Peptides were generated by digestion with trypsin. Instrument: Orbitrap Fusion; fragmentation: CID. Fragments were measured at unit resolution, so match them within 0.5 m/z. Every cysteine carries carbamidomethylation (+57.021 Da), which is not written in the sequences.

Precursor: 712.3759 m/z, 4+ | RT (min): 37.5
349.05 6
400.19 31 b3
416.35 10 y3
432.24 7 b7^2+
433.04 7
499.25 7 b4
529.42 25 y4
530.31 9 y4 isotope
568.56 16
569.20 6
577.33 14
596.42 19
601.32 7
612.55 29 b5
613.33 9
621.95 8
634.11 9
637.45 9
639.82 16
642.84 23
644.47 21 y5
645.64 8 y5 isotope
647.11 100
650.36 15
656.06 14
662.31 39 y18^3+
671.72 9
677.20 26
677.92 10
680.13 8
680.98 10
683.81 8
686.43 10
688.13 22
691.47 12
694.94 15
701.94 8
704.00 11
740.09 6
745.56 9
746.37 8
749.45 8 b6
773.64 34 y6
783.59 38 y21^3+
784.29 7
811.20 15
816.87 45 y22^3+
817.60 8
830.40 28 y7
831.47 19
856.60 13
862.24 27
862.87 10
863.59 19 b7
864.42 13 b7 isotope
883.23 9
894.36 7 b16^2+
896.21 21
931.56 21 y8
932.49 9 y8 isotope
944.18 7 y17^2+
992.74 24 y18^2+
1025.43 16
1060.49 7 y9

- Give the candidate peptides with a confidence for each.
  #1 VYHVLHNPPKVSGKDDETGEDLIQR | near certain, 99%